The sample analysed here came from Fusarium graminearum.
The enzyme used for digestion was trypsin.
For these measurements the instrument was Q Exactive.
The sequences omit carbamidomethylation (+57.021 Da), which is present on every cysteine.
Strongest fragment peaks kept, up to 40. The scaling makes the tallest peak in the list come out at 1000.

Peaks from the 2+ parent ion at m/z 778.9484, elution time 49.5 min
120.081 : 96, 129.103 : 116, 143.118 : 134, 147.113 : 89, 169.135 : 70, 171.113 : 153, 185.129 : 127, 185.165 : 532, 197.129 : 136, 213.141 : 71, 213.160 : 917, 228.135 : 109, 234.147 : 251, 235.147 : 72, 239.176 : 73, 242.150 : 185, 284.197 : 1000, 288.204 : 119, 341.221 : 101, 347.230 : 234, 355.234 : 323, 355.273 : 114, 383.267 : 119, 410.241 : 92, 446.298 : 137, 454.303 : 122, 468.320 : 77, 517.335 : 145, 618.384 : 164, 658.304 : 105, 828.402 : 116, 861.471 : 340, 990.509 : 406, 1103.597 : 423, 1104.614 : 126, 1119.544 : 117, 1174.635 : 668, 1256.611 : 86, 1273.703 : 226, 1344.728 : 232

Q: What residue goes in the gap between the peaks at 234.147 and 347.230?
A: The difference is 113.083, which corresponds to leucine or isoleucine (L/I), residue mass 113.084.

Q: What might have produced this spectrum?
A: VLAVALENETAVLSK (confident)

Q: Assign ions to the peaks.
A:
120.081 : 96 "?", 129.103 : 116 "y1-H2O", 143.118 : 134 "AV-CO internal", 147.113 : 89 "y1", 169.135 : 70 "?", 171.113 : 153 "AV internal", 185.129 : 127 "LA internal", 185.165 : 532 "a2", 197.129 : 136 "?", 213.141 : 71 "?", 213.160 : 917 "b2", 228.135 : 109 "?", 234.147 : 251 "y2", 235.147 : 72 "y2 13C", 239.176 : 73 "?", 242.150 : 185 "AVA internal", 284.197 : 1000 "b3", 288.204 : 119 "?", 341.221 : 101 "?", 347.230 : 234 "y3", 355.234 : 323 "LAVA internal", 355.273 : 114 "a4", 383.267 : 119 "b4", 410.241 : 92 "?", 446.298 : 137 "y4", 454.303 : 122 "b5", 468.320 : 77 "?", 517.335 : 145 "y5", 618.384 : 164 "y6", 658.304 : 105 "?", 828.402 : 116 "?", 861.471 : 340 "y8", 990.509 : 406 "y9", 1103.597 : 423 "y10", 1104.614 : 126 "?", 1119.544 : 117 "?", 1174.635 : 668 "y11", 1256.611 : 86 "?", 1273.703 : 226 "y12", 1344.728 : 232 "?"